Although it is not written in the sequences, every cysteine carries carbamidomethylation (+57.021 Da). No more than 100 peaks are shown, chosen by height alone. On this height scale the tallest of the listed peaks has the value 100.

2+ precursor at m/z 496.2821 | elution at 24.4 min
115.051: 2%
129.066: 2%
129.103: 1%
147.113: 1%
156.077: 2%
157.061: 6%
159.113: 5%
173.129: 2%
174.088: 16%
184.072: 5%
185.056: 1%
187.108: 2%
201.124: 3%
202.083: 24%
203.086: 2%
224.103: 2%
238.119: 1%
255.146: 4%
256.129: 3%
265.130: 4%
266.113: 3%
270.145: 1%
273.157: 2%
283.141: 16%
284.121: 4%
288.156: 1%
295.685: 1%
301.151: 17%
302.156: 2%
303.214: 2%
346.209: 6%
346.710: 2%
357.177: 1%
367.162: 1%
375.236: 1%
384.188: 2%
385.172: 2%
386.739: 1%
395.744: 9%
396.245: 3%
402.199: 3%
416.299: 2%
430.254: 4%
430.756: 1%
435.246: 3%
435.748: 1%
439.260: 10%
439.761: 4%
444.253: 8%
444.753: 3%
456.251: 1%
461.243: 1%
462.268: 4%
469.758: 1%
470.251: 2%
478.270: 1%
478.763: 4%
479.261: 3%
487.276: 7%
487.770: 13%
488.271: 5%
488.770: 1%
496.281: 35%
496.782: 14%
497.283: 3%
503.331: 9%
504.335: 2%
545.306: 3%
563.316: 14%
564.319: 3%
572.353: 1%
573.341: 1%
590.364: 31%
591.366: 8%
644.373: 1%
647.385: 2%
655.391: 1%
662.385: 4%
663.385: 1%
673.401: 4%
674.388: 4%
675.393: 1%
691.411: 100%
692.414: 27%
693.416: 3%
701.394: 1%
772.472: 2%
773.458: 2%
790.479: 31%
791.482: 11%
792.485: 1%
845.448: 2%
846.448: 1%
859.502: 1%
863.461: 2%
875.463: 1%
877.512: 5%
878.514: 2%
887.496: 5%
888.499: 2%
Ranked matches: {"NSVTSSLRK": "very high, 99%"}
Mods: none
Calculated mass: 990.5458 Da
Mass error: +3.9 ppm
Matched intensity: 82%
What each peak is: 129.103 y1-H2O+; 147.113 y1+; 159.113 int(SV-CO); 173.129 int(VT-CO); 174.088 a2+; 184.072 b2-H2O+; 185.056 b2-NH3+; 187.108 int(SV); 201.124 int(VT); 202.083 b2+; 203.086 b2+ iso1; 270.145 int(SVT-H2O); 273.157 a3+; 283.141 b3-H2O+; 284.121 b3-NH3+; 288.156 int(SVT); 295.685 y5++; 301.151 b3+; 302.156 b3+ iso1; 303.214 y2+; 346.209 y6++; 346.710 y6++ iso1; 384.188 b4-H2O+; 385.172 b4-NH3+; 386.739 y7-H2O++; 395.744 y7++; 396.245 y7++ iso1; 402.199 b4+; 416.299 y3+; 430.254 y8-H2O++; 430.756 y8-H2O++ iso1; 439.260 y8++; 439.761 y8++ iso1; 487.276 precursor-H2O++; 487.770 precursor-NH3++; 488.271 precursor-NH3++ iso1; 488.770 precursor-NH3++ iso2; 496.281 precursor++; 496.782 precursor++ iso1; 497.283 precursor++ iso2; 503.331 y4+; 504.335 y4+ iso1; 572.353 y5-H2O+; 573.341 y5-NH3+; 590.364 y5+; 591.366 y5+ iso1; 673.401 y6-H2O+; 674.388 y6-NH3+; 675.393 y6-NH3+ iso1; 691.411 y6+; 692.414 y6+ iso1; 693.416 y6+ iso2; 772.472 y7-H2O+; 773.458 y7-NH3+; 790.479 y7+; 791.482 y7+ iso1; 792.485 y7+ iso2; 845.448 b8+; 846.448 b8+ iso1; 859.502 y8-H2O+; 877.512 y8+; 878.514 y8+ iso1

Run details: The sample is from Homo sapiens. Fragmentation was carried out by HCD.